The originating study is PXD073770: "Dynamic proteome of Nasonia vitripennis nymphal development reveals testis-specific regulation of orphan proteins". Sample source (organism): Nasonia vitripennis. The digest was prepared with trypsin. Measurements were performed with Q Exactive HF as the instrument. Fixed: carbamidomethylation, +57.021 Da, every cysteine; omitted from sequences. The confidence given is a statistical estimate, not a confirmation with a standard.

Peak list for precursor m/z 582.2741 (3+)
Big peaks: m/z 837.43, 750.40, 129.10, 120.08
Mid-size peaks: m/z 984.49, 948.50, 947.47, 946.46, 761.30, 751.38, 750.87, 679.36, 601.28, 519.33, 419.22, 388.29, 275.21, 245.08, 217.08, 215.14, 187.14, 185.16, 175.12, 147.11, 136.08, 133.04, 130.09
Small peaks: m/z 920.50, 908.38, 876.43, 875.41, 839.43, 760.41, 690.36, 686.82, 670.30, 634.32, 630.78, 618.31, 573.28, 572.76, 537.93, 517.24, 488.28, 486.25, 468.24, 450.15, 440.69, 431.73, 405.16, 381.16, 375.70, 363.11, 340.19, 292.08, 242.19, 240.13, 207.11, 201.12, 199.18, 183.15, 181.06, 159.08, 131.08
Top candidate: DEKLDCFSACMLKK
Estimated confidence: firm
Calculated monoisotopic mass: 1743.7994 Da
Error: +0.6 ppm
Intensity explained: 64%
Bond coverage: 12 of 13
Protein: Putative odorant binding protein 26 (OBP26, G8B1N1)
Protein's organism: Nasonia vitripennis
Stretches of unproven order: D1-E2
Assignments: 147.11 [y1] | 275.21 [y2] | 388.29 [y3] | 519.33 [y4] | 679.36 [y5] | 340.19 [y5++] | 750.40 [y6] | 375.70 [y6++] | 837.43 [y7] | 419.22 [y7++] | 984.49 [y8] | 686.82 [y11++] | 750.87 [y12++] | 245.08 [b2] | 486.25 [b4] | 601.28 [b5] | 381.16 [b6++] | 908.38 [b7] | 129.10 [y1-H2O] | 130.09 [y1-NH3] | 468.24 [b4-H2O] | 217.08 [a2] | 131.08 [SA-CO internal] | 159.08 [SA internal] | 242.19 [KL internal] | 292.08 [CM internal] | 363.11 [ACM internal] | 405.16 [CML internal] | 450.15 [SACM internal] | 517.24 [KLDC internal] | 120.08 [imm(F)] | 133.04 [imm(C(cam))]